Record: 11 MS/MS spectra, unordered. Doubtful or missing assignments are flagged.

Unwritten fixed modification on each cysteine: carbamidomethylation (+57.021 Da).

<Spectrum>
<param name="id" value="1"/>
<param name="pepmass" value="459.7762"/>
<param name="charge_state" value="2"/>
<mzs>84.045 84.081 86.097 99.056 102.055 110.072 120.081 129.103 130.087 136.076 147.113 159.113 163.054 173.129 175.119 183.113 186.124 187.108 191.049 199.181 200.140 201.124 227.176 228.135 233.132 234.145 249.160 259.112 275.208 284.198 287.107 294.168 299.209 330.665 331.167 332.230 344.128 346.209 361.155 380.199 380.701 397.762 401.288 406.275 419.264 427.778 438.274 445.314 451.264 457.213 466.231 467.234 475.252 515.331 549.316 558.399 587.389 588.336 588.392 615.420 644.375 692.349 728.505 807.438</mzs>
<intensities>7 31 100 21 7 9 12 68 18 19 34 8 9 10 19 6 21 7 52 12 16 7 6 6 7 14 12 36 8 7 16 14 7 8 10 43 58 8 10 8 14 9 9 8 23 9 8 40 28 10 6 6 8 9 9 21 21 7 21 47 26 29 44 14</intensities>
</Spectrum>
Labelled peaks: 84.081: K-NH3 immonium; 86.097: L/I immonium; 129.103: y1-H2O; 130.087: y1-NH3; 147.113: y1; 275.208: y2; 284.198: internal LGL; 299.209: internal IGK; 332.230: y3; 445.314: y4; 558.399: y5; 615.420: y6; 728.505: y7
ID: (+42.01)-M(+15.99)LGLIGKK isolated at M+1
Confidence: 90%
Lower-ranked matches: none in contention

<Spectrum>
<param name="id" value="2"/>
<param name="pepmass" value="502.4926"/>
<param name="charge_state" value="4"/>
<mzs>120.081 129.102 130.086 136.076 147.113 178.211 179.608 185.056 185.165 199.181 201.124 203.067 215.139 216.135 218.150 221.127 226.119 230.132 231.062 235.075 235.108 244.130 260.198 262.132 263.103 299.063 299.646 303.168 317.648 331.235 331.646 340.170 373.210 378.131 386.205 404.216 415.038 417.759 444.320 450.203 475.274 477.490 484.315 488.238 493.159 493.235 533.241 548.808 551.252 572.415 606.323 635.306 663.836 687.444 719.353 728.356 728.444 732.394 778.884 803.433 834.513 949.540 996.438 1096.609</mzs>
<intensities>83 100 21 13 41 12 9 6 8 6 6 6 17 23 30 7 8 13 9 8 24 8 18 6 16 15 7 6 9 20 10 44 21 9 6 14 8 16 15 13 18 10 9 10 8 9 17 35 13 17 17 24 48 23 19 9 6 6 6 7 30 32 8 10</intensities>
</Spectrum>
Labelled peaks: 120.081: F immonium; 129.102: y1-H2O; 130.086: y1-NH3; 147.113: y1; 201.124: y2-NH3; 203.067: internal DD-CO; 216.135: b2; 218.150: y2; 231.062: internal DD; 235.075: internal SM(+15.99); 235.108: internal DF-CO; 244.130: internal DK; 263.103: internal DF; 303.168: b3; 331.235: y3; 331.646: b6-H2O^2; 378.131: internal M(+15.99)TE; 386.205: b4-CH4SO; 417.759: y7^2; 444.320: y4; 450.203: b4; 475.274: y8^2; 493.159: internal M(+15.99)TED; 533.241: b5-H2O; 548.808: y9^2; 551.252: b5; 572.415: y5; 606.323: y10^2; 663.836: y11^2; 687.444: y6; 719.353: y12-H2O^2; 728.356: y12^2; 778.884: y13^2; 834.513: y7; 949.540: y8; 1096.609: y9
ID: SKSM(+15.99)TEDDFDFDKLLAK isolated at M+1
Confidence: 99%
Lower-ranked matches: none in contention

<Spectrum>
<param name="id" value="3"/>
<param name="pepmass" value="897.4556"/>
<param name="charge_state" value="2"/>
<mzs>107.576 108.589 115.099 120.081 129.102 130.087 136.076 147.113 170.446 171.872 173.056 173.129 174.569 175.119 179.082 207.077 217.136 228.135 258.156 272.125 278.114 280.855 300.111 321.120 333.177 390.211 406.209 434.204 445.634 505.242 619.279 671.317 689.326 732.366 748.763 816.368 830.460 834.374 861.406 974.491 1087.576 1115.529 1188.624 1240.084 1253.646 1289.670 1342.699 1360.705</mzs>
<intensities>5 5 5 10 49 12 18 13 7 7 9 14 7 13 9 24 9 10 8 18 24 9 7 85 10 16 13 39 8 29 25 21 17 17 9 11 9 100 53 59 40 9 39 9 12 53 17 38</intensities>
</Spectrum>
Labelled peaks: 136.076: Y immonium; 175.119: y1; 228.135: internal IN; 258.156: y2-H2O; 390.211: y3; 619.279: y5; 732.366: y6; 861.406: y7; 974.491: y8; 1087.576: y9; 1188.624: y10; 1289.670: b11; 1342.699: y12-H2O; 1360.705: y12
ID: (+42.01)-YN(+0.98)LATTLIEINDNTR
Confidence: 90%
Lower-ranked matches: none in contention

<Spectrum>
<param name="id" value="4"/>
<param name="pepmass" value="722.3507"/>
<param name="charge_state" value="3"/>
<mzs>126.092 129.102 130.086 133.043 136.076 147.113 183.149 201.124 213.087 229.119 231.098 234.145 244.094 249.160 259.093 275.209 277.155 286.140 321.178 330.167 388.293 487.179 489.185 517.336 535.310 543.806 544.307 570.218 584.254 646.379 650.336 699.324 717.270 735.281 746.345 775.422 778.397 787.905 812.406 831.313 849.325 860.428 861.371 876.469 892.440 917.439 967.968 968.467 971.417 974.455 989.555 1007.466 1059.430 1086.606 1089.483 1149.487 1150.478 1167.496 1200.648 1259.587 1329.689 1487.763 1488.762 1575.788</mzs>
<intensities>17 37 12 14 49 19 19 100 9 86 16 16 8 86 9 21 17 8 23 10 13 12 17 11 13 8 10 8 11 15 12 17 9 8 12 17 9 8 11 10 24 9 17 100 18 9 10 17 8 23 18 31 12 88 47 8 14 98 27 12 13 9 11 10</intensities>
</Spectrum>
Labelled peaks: 129.102: y1-H2O; 130.086: y1-NH3; 147.113: y1; 201.124: a2; 213.087: internal ET-H2O; 229.119: b2; 231.098: internal ET; 244.094: internal EN; 259.093: internal EE; 275.209: y2; 330.167: b3; 388.293: y3; 489.185: internal TEEE; 517.336: y4; 543.806: y9^2; 544.307: y9^2 13C; 646.379: y5; 699.324: internal PITEEE; 775.422: y6; 787.905: y14^2; 876.469: y7; 917.439: y17^2; 967.968: y18^2; 968.467: y18^2 13C; 989.555: y8; 1059.430: b11-H2O; 1086.606: y9; 1200.648: y10; 1329.689: y11; 1487.763: y13; 1488.762: y13 13C
ID: VETN(+0.98)GSSGTENPITEEEIKK isolated at M+2
Confidence: 99%
Lower-ranked matches: none in contention

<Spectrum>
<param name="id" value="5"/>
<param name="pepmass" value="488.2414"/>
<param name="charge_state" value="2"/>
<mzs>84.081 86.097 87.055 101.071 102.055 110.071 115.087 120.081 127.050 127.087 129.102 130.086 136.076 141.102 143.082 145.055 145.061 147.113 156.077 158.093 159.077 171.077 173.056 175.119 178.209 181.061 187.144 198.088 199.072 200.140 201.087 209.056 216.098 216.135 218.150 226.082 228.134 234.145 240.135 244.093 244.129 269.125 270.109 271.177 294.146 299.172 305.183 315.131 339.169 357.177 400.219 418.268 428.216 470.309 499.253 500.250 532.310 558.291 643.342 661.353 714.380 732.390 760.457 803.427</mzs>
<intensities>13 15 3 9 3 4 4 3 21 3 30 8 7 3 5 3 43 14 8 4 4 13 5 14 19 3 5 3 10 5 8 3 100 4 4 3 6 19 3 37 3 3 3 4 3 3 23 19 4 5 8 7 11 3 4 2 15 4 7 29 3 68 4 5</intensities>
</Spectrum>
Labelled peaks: none
ID: no peptide assigned

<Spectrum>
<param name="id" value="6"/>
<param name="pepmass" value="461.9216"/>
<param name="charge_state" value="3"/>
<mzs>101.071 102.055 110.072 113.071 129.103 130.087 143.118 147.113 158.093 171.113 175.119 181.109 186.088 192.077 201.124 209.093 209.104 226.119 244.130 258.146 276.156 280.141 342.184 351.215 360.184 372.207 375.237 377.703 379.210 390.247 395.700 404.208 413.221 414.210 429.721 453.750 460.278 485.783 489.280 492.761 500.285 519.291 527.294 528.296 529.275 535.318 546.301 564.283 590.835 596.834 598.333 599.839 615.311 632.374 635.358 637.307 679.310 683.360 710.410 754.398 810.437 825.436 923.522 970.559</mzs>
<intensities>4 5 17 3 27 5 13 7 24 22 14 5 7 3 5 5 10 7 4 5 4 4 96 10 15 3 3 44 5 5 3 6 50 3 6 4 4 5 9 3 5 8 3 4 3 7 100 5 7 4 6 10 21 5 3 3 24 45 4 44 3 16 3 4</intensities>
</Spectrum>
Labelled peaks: none
ID: no reliable match

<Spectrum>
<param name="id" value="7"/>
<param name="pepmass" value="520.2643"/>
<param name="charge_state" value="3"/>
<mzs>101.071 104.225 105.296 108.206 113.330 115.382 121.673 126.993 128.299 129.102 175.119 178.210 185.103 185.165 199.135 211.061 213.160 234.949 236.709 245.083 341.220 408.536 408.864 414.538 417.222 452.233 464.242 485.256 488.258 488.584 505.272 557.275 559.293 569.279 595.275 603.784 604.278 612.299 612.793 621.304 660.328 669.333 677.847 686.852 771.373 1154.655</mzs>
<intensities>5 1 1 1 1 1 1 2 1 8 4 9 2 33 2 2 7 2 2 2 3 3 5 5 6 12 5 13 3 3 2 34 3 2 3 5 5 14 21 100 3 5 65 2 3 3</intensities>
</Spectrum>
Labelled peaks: none
ID: none found

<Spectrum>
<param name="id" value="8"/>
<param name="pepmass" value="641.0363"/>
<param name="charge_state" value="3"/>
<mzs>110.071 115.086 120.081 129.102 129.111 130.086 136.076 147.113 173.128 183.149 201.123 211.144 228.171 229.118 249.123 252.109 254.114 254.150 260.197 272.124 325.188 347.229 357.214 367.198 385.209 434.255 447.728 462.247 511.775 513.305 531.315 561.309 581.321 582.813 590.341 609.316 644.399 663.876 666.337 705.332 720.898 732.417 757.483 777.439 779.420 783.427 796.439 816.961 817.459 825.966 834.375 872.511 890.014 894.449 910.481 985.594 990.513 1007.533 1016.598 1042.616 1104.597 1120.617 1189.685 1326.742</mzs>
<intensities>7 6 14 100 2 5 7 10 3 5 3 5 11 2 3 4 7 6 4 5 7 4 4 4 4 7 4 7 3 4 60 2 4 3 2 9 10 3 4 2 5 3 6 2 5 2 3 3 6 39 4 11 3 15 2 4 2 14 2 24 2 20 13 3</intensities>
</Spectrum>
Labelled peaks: 110.071: H immonium; 120.081: F immonium; 129.102: y1-H2O; 130.086: y1-NH3; 147.113: y1; 173.128: internal SI-CO; 183.149: internal PL-CO; 201.123: internal SI; 211.144: internal PL; 229.118: internal LD; 252.109: internal NH; 254.114: internal PSS-H2O; 260.197: y2; 272.124: internal PSS; 325.188: internal PLN; 347.229: y3; 385.209: internal IPSS; 462.247: internal PLNH; 513.305: y5-H2O; 531.315: y5; 609.316: internal PLNHF; 644.399: y6; 663.876: y12^2; 666.337: internal PLNHFG; 720.898: y13^2; 757.483: y7; 777.439: y14^2; 816.961: y15-H2O^2; 817.459: y15-NH3^2; 825.966: y15^2; 872.511: y8; 890.014: y16^2; 985.594: y9; 1042.616: y10; 1189.685: y11; 1326.742: y12
ID: (+42.01)-VKPLNHFGLDIIPSSIK isolated at M+1
Confidence: 99%
Lower-ranked matches: none in contention

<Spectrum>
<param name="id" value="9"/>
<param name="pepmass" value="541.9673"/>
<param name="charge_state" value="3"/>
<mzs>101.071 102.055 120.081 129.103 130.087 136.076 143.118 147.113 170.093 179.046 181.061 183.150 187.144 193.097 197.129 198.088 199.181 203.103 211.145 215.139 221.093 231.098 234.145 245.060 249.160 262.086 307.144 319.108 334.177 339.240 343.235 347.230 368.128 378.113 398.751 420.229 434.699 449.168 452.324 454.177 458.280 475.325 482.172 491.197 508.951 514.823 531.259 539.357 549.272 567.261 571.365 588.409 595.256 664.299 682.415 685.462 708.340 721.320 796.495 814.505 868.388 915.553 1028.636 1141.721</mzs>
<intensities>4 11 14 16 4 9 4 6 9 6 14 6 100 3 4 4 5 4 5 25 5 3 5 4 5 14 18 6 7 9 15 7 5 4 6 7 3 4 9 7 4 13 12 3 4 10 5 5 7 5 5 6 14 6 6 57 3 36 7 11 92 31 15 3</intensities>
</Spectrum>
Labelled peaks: 102.055: E immonium; 129.103: y1-H2O; 130.087: y1-NH3; 136.076: Y immonium; 147.113: y1; 198.088: b2-CH4SO; 234.145: y2; 245.060: b2-NH3; 262.086: b2; 319.108: b3; 334.177: internal GYI; 339.240: internal PIK; 343.235: y6^2; 347.230: y3; 368.128: internal M(+15.99)GY; 398.751: y7-H2O^2; 452.324: internal PIKL; 454.177: a4; 458.280: y8^2; 475.325: y4; 482.172: b4; 514.823: y9^2; 531.259: b5-CH4SO; 539.357: internal PIKLS; 567.261: a5; 571.365: y10^2; 588.409: y5; 595.256: b5; 685.462: y6; 708.340: b6; 796.495: y7-H2O; 814.505: y7; 915.553: y8; 1028.636: y9; 1141.721: y10
ID: NM(+15.99)GYIITEPIKLSK isolated at M+1
Confidence: 99%
Lower-ranked matches: none in contention

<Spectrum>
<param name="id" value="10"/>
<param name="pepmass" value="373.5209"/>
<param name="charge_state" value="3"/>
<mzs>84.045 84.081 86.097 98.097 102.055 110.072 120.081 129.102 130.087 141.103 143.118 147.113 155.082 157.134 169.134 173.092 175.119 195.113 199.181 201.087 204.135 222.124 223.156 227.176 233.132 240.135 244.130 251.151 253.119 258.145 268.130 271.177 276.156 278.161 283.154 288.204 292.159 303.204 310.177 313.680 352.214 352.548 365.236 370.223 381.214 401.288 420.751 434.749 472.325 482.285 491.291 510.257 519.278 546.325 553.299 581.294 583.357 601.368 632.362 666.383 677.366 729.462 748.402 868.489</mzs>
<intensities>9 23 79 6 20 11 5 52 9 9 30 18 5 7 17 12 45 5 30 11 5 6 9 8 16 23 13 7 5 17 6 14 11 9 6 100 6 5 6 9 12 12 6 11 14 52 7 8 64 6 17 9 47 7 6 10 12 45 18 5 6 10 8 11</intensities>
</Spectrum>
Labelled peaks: none
ID: no reliable match

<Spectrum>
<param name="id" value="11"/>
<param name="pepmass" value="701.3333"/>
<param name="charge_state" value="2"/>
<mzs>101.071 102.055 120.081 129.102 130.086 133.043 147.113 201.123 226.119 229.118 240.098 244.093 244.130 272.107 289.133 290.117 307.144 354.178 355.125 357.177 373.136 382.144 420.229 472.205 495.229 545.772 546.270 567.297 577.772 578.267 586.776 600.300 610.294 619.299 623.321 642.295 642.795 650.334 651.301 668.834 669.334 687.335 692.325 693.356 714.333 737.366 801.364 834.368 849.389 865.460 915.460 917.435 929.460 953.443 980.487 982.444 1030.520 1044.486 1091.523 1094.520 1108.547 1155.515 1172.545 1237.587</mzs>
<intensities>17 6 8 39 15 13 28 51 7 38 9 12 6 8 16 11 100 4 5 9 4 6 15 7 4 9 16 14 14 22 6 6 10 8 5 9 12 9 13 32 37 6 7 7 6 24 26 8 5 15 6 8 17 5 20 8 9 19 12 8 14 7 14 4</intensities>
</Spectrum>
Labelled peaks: 101.071: Q immonium; 129.102: y1-H2O; 130.086: y1-NH3; 147.113: y1; 201.123: a2; 229.118: b2; 357.177: b3; 472.205: b4; 578.267: y9-H2O^2; 692.325: parent-H2O^2; 1044.486: b9-H3PO4; 1155.515: y9-H2O; 1237.587: b10-H2O
ID: IDQN(+0.98)YIIS(+79.97)NLK
Confidence: 45%
Lower-ranked matches: IDQN(+0.98)Y(+79.97)IISNLK - 40%; anything else - 15%
The fragments leave the site open.

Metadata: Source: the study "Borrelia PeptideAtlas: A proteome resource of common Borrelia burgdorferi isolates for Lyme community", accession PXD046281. Sample source (organism): Borreliella burgdorferi. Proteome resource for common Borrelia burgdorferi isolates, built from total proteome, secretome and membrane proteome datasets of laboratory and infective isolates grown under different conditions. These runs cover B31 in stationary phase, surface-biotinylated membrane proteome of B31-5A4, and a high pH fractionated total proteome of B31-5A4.